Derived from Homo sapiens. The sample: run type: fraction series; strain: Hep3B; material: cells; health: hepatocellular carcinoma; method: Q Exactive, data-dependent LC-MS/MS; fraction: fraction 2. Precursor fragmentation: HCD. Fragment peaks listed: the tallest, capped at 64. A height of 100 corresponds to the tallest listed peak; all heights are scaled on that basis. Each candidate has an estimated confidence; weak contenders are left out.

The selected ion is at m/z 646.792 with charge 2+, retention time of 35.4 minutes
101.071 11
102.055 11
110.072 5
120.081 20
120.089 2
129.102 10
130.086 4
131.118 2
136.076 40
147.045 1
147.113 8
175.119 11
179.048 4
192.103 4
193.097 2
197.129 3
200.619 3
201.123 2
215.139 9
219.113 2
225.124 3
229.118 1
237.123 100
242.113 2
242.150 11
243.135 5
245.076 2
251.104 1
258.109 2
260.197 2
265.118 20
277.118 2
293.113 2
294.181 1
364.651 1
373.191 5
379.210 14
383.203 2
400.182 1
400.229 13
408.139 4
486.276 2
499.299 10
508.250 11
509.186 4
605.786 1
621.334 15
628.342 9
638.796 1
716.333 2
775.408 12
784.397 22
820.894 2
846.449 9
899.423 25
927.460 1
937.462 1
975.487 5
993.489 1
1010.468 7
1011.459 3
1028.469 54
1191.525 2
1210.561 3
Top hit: TYEDYLEGFR
How sure: very high, 99%
Mods: none
Monoisotopic mass: 1291.5721 Da
Explained intensity: 68%
Bonds covered: 8 of 9
Protein: Myosin light chain 6B (MYL6B, P14649)
Species: Homo sapiens
Residues whose order the peaks leave open: G8-F9
Assigned peaks:
mz,ion
102.055,Imm-E
120.081,Imm-F
136.076,Imm-Y
175.119,y(1)
215.139,internal-LE-28
225.124,internal-LE-18
237.123,a(2)
243.135,internal-LE
245.076,internal-ED
265.118,b(2)
293.113,internal-YE
379.210,y(3)
408.139,internal-YED
508.250,y(4)
509.186,b(4)
621.334,y(5)
784.397,y(6)
899.423,y(7)
1028.469,y(8)
1191.525,y(9)